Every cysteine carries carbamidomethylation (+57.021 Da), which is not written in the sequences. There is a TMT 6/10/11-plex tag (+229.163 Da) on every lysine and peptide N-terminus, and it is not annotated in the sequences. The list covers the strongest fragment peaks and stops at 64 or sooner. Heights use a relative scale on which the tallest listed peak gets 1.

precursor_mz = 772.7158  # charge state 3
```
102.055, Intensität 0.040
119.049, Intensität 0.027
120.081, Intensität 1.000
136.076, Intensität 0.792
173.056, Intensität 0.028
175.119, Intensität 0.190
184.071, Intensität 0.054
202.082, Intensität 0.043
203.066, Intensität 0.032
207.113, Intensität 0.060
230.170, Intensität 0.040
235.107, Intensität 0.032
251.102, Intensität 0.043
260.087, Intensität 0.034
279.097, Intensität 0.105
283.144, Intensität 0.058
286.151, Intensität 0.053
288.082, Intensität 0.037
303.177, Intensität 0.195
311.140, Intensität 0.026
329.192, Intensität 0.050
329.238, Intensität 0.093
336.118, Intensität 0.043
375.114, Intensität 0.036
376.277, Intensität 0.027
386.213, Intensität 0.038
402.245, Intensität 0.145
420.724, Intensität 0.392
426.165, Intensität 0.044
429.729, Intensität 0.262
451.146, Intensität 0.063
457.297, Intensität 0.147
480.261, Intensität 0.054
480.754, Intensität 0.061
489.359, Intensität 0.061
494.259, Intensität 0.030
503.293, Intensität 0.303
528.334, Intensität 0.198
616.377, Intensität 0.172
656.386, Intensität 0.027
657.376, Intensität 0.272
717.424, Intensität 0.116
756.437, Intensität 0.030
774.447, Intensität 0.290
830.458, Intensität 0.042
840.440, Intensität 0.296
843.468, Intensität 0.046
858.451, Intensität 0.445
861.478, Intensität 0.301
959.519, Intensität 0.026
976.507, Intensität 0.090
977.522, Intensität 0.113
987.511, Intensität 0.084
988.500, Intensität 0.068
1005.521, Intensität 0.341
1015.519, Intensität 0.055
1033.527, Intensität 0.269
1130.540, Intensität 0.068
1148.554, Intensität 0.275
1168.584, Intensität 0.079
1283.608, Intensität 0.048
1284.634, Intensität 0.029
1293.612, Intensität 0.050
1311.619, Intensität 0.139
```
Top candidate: VQAENSFYDGDSGTLTVQR 99%
PTMs: only the fixed ones
Share of listed intensity explained: 88%
Backbone bonds with an ion: 17 of 18
Taxon: Oceanidesulfovibrio marinus
Stretches of unproven order: N5-S6
Peak annotations: 102.055: E immonium, 120.081: F immonium, 136.076: Y immonium, 173.056: internal-DG, 175.119: y1, 184.071: internal-NS-18, 202.082: internal-NS, 203.066: internal-DS, 207.113: internal-SF-28, 230.170: whole tag, 235.107: internal-SF, 251.102: internal-YD-28, 260.087: internal-GDS, 279.097: internal-YD, 283.144: internal-FY-28, 286.151: y2-17, 288.082: internal-DGD, 303.177: y2, 311.140: internal-FY, 329.238: b1, 336.118: internal-YDG, 375.114: internal-DGDS, 402.245: y3, 426.165: internal-FYD, 451.146: internal-YDGD, 457.297: b2, 503.293: y4, 528.334: b3, 616.377: y5, 657.376: b4, 717.424: y6, 756.437: y7-18, 774.447: y7, 830.458: a6, 840.440: b6-18, 843.468: y8-18, 858.451: b6, 861.478: y8, 976.507: y9, 977.522: a7, 987.511: b7-18, 988.500: b7-17, 1005.521: b7, 1015.519: y10-18, 1033.527: y10, 1130.540: y11-18, 1148.554: y11, 1168.584: b8, 1283.608: b9, 1293.612: y12-18, 1311.619: y12

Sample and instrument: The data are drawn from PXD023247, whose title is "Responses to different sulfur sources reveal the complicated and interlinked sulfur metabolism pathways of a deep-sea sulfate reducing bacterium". The sample was taken from Oceanidesulfovibrio marinus. Cells lysed by sonication in 8 M urea; reduced, alkylated, trypsin digested; TMT labelled, pooled; high-pH reverse-phase fractionation; nanoLC-MS/MS on Q Exactive Plus, NSI positive mode, data-dependent acquisition. Sample conditions: run type: fraction series; strain: CS1; material: cells. Cleavage enzyme: trypsin. The mass spectrometer used was Q Exactive Plus, with HCD as the fragmentation method.